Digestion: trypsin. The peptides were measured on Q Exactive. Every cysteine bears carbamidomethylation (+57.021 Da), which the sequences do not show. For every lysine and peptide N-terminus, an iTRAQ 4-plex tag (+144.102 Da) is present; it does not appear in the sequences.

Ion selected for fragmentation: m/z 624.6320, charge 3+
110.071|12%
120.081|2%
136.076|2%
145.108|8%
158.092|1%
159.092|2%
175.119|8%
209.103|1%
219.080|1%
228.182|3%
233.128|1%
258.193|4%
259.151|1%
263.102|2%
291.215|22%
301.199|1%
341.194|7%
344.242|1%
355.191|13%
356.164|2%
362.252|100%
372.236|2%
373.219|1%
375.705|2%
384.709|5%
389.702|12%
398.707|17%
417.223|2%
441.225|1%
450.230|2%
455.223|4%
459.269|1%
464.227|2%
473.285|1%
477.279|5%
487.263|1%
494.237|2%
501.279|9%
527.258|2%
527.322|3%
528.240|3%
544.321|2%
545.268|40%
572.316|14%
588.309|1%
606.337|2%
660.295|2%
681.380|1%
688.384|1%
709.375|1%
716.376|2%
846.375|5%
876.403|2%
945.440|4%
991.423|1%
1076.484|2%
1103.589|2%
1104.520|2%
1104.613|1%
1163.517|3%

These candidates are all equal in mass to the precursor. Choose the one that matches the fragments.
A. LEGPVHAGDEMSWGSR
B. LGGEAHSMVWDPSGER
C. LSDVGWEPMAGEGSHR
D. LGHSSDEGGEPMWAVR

LGGEAHSMVWDPSGER, labeled B.

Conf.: high, 99%
Peaks accounted for:
immonium H 110.071
tag ion 145.108
y1-17 158.092
immonium W 159.092
y1 175.119
int AH 209.103
int SM 219.080
b1 258.193
a3 344.242
b6(2+) 355.191
b3 372.236
b7-18(2+) 389.702
b7(2+) 398.707
b8-18(2+) 455.223
b8(2+) 464.227
a4 473.285
b4 501.279
y5-18 527.258
y5-17 528.240
a5 544.321
y5 545.268
b5 572.316
y6 660.295
a6 681.380
b6 709.375
y7 846.375
y8 945.440
y9 1076.484
y10 1163.517